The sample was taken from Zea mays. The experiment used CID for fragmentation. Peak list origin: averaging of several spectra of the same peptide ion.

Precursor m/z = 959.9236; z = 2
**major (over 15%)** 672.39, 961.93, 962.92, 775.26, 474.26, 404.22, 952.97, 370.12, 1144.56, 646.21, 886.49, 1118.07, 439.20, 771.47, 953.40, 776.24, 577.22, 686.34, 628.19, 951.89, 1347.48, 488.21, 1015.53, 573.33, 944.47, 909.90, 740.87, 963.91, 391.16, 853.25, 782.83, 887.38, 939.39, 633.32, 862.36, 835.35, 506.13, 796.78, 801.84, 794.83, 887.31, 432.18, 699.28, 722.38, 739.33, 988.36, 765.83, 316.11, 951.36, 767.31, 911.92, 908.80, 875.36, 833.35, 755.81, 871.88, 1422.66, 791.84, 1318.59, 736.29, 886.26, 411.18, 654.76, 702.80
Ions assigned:
474.26 y4
573.33 y5 +V
672.39 y6 +V
771.47 y7 +V
886.49 y8 +D
1015.53 y9 +E
1144.56 y10 +E
646.21 b5
775.26 b6 +E
370.12 b3-18
628.19 b5-18
886.26 b7-18
Hits: {"EEEEEEEEDVVVAEVR": 0.99}
Molecular formula: C78H123N19O37; Theoretical neutral mass: 1917.8327 Da; Intensity explained: 28%; Cleavages seen: 8 of 15; Residues whose order the peaks leave open: A13-R16